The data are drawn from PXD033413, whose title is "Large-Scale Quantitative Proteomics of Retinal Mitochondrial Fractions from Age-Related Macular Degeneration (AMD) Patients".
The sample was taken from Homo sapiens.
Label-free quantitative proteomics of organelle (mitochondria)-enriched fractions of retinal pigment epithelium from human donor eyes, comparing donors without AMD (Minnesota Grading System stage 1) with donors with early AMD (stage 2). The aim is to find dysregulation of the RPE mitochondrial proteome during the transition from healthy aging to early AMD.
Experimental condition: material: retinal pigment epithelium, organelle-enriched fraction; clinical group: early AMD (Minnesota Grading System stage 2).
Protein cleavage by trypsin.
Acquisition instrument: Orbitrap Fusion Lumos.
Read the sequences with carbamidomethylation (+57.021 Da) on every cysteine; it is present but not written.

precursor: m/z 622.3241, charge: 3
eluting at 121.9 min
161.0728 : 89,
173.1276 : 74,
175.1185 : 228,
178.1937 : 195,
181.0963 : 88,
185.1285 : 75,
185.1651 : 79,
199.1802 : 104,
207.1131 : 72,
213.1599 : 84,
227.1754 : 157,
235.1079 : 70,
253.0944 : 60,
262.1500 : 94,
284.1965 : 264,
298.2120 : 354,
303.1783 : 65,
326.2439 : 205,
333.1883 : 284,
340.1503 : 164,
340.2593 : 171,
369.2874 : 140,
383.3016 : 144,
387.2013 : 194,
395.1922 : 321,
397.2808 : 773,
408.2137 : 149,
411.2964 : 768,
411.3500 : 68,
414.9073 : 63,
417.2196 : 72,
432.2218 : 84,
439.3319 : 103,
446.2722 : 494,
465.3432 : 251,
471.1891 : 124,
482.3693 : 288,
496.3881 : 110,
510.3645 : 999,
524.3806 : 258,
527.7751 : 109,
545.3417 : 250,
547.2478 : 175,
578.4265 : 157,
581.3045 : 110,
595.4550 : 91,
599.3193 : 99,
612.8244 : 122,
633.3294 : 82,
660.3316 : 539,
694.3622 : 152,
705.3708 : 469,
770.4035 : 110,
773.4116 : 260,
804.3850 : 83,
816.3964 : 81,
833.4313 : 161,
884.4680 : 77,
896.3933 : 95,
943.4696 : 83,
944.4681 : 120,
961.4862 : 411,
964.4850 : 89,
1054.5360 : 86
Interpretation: GMTTLLSSLGAQCVIASR
Estimated probability: 99%
Mods: only the fixed ones
Monoisotopic mass: 1863.9547 Da
Intensity explained: 25%
Bond coverage: 8 of 17
Interpreted peaks: 161.0728 a2; 175.1185 y1; 262.1500 y2; 284.1965 internal VIA; 333.1883 y3; 408.2137 y7-H2O^2; 417.2196 y7^2; 446.2722 y4; 545.3417 y5; 581.3045 y11^2; 599.3193 b6-H2O; 705.3708 y6; 816.3964 y7-NH3; 833.4313 y7; 943.4696 y9-H2O; 944.4681 y9-NH3